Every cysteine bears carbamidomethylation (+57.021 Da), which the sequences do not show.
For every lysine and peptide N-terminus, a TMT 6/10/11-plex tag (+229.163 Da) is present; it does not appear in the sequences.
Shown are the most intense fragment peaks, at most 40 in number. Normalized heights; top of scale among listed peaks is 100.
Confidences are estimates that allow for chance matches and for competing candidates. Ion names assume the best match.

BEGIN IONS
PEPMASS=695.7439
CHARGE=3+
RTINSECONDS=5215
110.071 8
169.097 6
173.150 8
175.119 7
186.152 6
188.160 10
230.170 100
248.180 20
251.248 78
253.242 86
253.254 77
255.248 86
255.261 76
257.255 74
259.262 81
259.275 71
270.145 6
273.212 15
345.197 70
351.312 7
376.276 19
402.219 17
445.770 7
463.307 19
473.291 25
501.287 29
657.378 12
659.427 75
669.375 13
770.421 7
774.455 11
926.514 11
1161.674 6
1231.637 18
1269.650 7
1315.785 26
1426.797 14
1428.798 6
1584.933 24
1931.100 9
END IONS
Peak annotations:
- tag ion, 230.17
- int PAT, 270.15
- b1, 345.20
- y1, 376.28
- b2, 402.22
- y2, 463.31
- a3, 473.29
- b3, 501.29
- int PSKD, 657.38
- y4, 659.43
- b5, 669.38
- b6, 770.42
- y5, 774.46
- y8, 1315.79
- b10, 1426.80
- y11, 1584.93
Candidate peptides:
* N(+0.98)GVPATPSKDPVSK, probability 0.99
Chemical formula: C84[13C]12H160N19[15N]3O28 | Monoisotopic mass: 2084.2086 Da | Error: +0.6 ppm | Intensity explained: 37% | Backbone bonds with an ion: 9 of 13 | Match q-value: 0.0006 | Organism: Mytilus galloprovincialis | Observed mass: 2084.210 Da | Residues whose order the peaks leave open: P4-A5, P7-K9, P11-V12

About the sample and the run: Organism: Mytilus galloprovincialis. Conditions of this sample: material: oocytes; multiplexed conditions: seawater control, DMSO 1.5 M, ethylene glycol 1.5 M, each cryoprotectant with flash freezing or monitored slow freezing; fraction: 4. The digest was prepared with trypsin. Instrument for these spectra: LTQ Orbitrap Elite.